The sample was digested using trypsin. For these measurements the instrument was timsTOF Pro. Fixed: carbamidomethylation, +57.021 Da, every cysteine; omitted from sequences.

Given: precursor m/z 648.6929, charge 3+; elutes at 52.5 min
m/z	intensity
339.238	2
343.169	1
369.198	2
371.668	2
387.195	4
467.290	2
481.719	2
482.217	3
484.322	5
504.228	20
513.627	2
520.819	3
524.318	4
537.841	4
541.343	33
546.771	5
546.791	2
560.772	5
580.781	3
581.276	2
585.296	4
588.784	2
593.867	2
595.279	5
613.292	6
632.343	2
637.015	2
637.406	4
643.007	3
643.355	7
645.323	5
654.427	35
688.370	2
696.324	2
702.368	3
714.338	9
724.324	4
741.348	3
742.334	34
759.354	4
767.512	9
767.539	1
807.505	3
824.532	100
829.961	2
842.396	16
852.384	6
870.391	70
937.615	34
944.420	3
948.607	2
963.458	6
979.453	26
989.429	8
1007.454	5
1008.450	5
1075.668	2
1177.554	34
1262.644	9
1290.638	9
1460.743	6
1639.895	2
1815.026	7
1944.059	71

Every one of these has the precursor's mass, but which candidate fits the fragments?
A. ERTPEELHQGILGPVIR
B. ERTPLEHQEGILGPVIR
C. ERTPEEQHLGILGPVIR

C; ERTPEEQHLGILGPVIR. For the b and y ions, the match counts are 16 for A, 13 for B and 21 for C.

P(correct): 0.99
Labelled peaks: 484.322 = y4, 541.343 = y5, 654.427 = y6, 767.512 = y7, 824.532 = y8, 937.615 = y9, 537.841 = y10^2+, 829.961 = y15^2+, 1815.026 = y16, 387.195 = b3, 613.292 = b5, 742.334 = b6, 371.668 = b6^2+, 870.391 = b7, 1007.454 = b8, 504.228 = b8^2+, 560.772 = b9^2+, 1177.554 = b10, 1290.638 = b11, 702.368 = b12^2+, 1460.743 = b13, 524.318 = y5-17, 637.406 = y6-17, 807.505 = y8-17, 595.279 = b5-18, 724.324 = b6-18, 852.384 = b7-18, 585.296 = a5, 714.338 = a6, 842.396 = a7, 979.453 = a8, 1262.644 = a11, 1944.059 = precursor, 1008.450 = b8 isotope